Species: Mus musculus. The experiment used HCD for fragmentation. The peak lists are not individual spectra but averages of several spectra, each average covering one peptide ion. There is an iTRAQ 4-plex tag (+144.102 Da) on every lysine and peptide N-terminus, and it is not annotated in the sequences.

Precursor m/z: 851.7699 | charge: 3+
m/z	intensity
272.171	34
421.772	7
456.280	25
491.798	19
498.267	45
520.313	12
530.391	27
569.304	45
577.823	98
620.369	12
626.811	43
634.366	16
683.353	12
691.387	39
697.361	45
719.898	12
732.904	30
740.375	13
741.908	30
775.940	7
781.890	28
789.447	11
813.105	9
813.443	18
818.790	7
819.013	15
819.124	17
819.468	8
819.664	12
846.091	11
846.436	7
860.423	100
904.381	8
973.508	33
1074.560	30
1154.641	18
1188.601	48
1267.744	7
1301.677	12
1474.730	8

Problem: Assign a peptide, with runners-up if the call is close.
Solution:
1. IKPSQS(+79.97)AGDINTIYQAPEPR: 0.90
2. IKPS(+79.97)QSAGDINTIYQAPEPR: 0.10

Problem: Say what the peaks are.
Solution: 272.17 y_2, 421.77 b_5^2+, 456.28 b_6-H3PO4^2+, 491.80 b_7-H3PO4^2+, 498.27 y_4, 520.31 b_8-H3PO4^2+, 530.39 b_2, 569.30 y_5, 577.82 b_9-H3PO4^2+, 626.81 b_9^2+, 634.37 b_10-H3PO4^2+, 683.35 b_10^2+, 691.39 b_11-H3PO4^2+, 697.36 y_6, 740.38 b_11^2+, 741.91 b_12-H3PO4^2+, 781.89 b_12-H2O^2+, 846.09 prec-NH3^3+, 846.44 prec-NH3^3+ M+1, 860.42 y_7, 973.51 y_8, 1074.56 y_9, 1154.64 b_9-H3PO4, 1188.60 y_10, 1301.68 y_11

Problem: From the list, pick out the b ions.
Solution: b2, b5, b9, b10 and b11.